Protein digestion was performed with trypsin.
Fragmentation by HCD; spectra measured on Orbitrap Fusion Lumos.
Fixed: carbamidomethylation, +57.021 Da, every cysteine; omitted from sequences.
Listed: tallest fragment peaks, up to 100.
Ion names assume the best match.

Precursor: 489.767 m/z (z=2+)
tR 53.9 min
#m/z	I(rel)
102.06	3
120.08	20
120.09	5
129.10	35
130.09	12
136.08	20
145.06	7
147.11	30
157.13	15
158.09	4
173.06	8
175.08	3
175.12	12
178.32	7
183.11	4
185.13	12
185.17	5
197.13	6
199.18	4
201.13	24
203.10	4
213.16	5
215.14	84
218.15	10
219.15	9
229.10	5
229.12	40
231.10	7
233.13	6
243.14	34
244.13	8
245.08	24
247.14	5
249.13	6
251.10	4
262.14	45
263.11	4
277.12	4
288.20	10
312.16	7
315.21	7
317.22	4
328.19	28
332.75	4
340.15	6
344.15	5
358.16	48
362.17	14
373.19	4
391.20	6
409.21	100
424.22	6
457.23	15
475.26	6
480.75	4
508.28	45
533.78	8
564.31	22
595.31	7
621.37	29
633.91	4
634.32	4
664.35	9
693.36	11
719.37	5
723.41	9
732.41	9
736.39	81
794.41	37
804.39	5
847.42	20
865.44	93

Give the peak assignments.
409.21 y3, 865.44 y7, 215.14 a2, 736.39 y6, 358.16 b3, 508.28 y4, 262.14 y2, 229.12 int(DI), 129.10 y1-H2O, 243.14 b2, 147.11 y1, 621.37 y5, 328.19 int(DIV), 201.13 int(DI-CO), 245.08 int(ED), 847.42 y7-H2O, 120.08 Imm-F, 457.23 int(EDIV), 362.17 int(VFD), 130.09 y1-NH3, 219.15 int(VF-CO), 244.13 y2-H2O, 340.15 b3-H2O, 424.22 y7-H2O²⁺, 475.26 int(DIVF), 391.20 y3-H2O, 719.37 y6-NH3, 247.14 int(VF), 185.17 int(IV-CO), 213.16 int(IV), 263.11 int(FD), 102.06 Imm-E

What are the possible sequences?
* IEDIVFDK	0.99